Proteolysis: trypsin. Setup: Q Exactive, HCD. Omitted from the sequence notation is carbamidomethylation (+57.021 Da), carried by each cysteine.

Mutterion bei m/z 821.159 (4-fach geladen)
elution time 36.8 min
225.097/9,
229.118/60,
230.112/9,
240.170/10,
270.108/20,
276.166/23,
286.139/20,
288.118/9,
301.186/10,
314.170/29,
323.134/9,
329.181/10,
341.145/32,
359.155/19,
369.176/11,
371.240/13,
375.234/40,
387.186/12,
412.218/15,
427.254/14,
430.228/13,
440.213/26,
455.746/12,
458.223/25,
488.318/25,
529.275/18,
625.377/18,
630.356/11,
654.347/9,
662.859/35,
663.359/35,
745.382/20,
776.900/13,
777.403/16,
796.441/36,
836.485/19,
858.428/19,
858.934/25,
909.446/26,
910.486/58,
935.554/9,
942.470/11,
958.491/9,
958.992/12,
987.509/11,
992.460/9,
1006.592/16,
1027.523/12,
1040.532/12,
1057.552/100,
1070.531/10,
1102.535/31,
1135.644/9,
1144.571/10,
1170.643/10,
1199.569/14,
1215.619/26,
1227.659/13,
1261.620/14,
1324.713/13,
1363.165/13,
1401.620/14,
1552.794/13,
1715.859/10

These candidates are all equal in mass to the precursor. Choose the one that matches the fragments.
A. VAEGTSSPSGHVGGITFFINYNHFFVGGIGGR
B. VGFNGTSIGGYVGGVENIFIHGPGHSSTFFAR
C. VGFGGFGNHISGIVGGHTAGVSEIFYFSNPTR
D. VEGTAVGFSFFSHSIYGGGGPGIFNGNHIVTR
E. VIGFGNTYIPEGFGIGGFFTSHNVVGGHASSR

D, VEGTAVGFSFFSHSIYGGGGPGIFNGNHIVTR. Number of matched b and y ions: 1 for A, 1 for B, 2 for C, 24 for D and 2 for E.

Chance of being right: 99%
Annotation: internal SH (225.097), b2 (229.118), internal GTA (230.112), internal EGT-H2O (270.108), y2 (276.166), b3 (286.139), internal EGT (288.118), internal GTAV (329.181), internal EGTA (359.155), b4-H2O (369.176), y3 (375.234), b4 (387.186), a5 (430.228), b5-H2O (440.213), y8++ (455.746), b5 (458.223), y4 (488.318), y9++ (529.275), y5 (625.377), y12-NH3++ (654.347), y12++ (662.859), y12++ iso1 (663.359), y16++ (776.900), y16++ iso1 (777.403), y7 (796.441), y17++ (858.428), y17++ iso1 (858.934), y8 (910.486), y19++ (958.491), y19++ iso1 (958.992), y9-NH3 (1040.532), y9 (1057.552), y21++ (1070.531), y10 (1170.643), y11 (1227.659), y12 (1324.713), y26++ (1363.165), y16 (1552.794), y17 (1715.859)